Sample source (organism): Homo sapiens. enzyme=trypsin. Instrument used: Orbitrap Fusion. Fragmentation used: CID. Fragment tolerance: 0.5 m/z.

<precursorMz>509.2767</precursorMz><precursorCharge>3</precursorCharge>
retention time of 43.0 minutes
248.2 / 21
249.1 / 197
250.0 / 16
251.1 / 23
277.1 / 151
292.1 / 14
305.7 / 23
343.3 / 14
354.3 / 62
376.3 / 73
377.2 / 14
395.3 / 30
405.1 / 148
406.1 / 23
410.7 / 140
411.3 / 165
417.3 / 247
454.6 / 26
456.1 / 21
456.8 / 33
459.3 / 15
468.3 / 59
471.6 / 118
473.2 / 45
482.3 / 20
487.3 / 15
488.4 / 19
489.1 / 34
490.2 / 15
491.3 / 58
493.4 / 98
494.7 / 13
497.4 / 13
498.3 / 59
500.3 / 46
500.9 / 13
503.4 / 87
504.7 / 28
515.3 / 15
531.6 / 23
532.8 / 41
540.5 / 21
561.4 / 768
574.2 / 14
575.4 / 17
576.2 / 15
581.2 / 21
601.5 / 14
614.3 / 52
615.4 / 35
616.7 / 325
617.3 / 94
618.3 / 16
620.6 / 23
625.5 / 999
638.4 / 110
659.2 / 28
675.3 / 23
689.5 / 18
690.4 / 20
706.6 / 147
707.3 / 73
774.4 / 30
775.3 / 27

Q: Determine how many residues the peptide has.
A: Residues: 11.

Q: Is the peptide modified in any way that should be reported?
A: Yes, as follows: a TMT 6/10/11-plex tag on K11.

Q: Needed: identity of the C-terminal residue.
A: The residue is lysine (K).

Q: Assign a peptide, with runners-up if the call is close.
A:
1. IYQGEDLPHPK[+229.1629] | firm, 99%

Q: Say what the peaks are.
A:
376.3 y1
473.2 y2
468.3 y6++
532.8 y7++
561.4 y8++
625.5 y9++
417.3 y9+++
706.6 y10++
471.6 y10+++
277.1 b2
405.1 b3
249.1 a2
410.7 y5++ or b7++
503.4 precursor-H2O+++
406.1 b3 iso1

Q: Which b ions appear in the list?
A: b2 and b3.

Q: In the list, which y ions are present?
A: y1, y2, y6, y7, y8, y9 and y10.

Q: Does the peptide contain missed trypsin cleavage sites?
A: There are none.

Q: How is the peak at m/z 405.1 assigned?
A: The peak at m/z 405.1 belongs to b3, i.e. the first 3 residues (IYQ), charge 1+.